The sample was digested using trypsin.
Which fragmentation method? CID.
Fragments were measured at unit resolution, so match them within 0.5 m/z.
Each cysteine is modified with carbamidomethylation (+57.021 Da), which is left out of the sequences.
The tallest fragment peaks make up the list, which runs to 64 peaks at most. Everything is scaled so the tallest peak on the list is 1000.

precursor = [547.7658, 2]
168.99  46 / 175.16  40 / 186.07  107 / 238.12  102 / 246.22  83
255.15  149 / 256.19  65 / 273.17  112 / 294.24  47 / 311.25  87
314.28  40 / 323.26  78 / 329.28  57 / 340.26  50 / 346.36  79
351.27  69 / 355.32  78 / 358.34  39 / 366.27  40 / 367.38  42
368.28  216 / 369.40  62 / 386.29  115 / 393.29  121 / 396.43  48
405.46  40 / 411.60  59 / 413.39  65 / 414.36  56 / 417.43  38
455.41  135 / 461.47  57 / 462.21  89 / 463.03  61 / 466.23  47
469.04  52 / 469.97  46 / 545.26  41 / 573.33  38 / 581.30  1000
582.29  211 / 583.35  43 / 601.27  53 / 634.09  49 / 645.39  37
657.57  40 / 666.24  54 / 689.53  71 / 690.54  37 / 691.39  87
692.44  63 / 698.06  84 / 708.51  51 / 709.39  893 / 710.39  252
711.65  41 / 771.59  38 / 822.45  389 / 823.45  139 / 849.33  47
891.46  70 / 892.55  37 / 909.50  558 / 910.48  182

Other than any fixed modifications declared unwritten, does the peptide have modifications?
Yes: oxidation on M8.

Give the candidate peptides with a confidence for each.
- GQSLQSTM(ox)AR [0.99]

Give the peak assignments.
175.16: y1+; 246.22: y2+; 393.29: y3+; 581.30: y5+; 709.39: y6+; 822.45: y7+; 909.50: y8+; 455.41: y8++; 186.07: b2+; 273.17: b3+; 386.29: b4+; 601.27: b6+; 849.33: b8+; 691.39: y6-H2O+; 891.46: y8-H2O+; 255.15: b3-H2O+; 368.28: b4-H2O+; 358.34: a4+; 573.33: a6+; 369.40: b4-H2O+ isotope; 582.29: y5+ isotope; 710.39: y6+ isotope; 823.45: y7+ isotope; 910.48: y8+ isotope